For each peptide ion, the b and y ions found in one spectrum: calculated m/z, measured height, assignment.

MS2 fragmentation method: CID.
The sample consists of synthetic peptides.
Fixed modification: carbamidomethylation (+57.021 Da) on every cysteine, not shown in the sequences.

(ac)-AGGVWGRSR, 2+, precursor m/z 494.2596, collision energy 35
171.076: 390 b(2); 175.119: 120 y(1); 228.098: 1000 b(3); 238.140: 30 y(4)^2+; 262.151: 170 y(2)
327.166: 360 b(4); 331.180: 270 y(5)^2+; 363.688: 10 b(7)^2+; 380.714: 120 y(6)^2+; 407.204: 10 b(8)^2+
409.225: 240 y(7)^2+; 418.252: 30 y(3); 437.736: 270 y(8)^2+; 475.274: 210 y(4); 513.246: 130 b(5)
570.267: 20 b(6); 661.353: 320 y(5); 726.368: 160 b(7); 760.421: 20 y(6); 813.400: 180 b(8)
874.464: 20 y(8)

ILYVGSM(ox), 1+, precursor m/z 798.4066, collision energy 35
227.175: 20 b(2); 253.085: 50 y(2); 310.107: 170 y(3); 390.239: 330 b(3); 409.175: 680 y(4)
489.307: 360 b(4); 546.329: 210 b(5); 572.238: 1000 y(5); 633.361: 280 b(6); 685.323: 40 y(6)

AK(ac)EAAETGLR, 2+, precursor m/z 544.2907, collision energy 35
175.119: 40 y(1); 242.150: 400 b(2); 288.203: 40 y(2); 345.224: 140 y(3); 371.193: 270 b(3)
372.182: 30 b(7)^2+; 442.230: 230 b(4); 446.272: 200 y(4); 508.772: 90 y(9)^2+; 513.267: 150 b(5)
575.315: 240 y(5); 642.309: 130 b(6); 646.352: 290 y(6); 717.389: 500 y(7); 743.357: 70 b(7)
800.378: 30 b(8); 846.432: 1000 y(8); 913.463: 60 b(9)

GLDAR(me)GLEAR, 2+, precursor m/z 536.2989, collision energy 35
175.119: 20 y(1); 246.156: 140 y(2); 286.140: 10 b(3); 357.177: 10 b(4); 358.214: 20 y(6)^2+
375.199: 10 y(3); 393.733: 1000 y(7)^2+; 449.243: 10 b(9)^2+; 451.246: 40 y(8)^2+; 488.283: 10 y(4)
507.788: 50 y(9)^2+; 527.294: 330 b(5); 545.304: 60 y(5); 697.399: 20 b(7); 826.442: 150 b(8)
897.479: 50 b(9)

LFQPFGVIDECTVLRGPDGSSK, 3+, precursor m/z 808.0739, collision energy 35
261.160: 20 b(2); 389.218: 50 b(3); 703.341: 10 y(13)^2+; 760.854: 30 y(14)^2+; 789.429: 20 b(7)
817.396: 100 y(15)^2+; 866.930: 20 y(16)^2+; 895.441: 40 y(17)^2+; 968.975: 30 y(18)^2+; 1017.540: 1000 b(9)
1081.531: 150 y(20)^2+

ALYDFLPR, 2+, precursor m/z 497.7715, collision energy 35
175.119: 20 y(1); 185.128: 200 b(2); 272.172: 410 y(2); 348.192: 110 b(3); 385.256: 220 y(3)
405.711: 420 y(6)^2+; 462.253: 40 y(7)^2+; 463.219: 140 b(4); 532.324: 180 y(4); 610.287: 140 b(5)
647.351: 320 y(5); 723.371: 340 b(6); 810.414: 1000 y(6); 820.424: 10 b(7)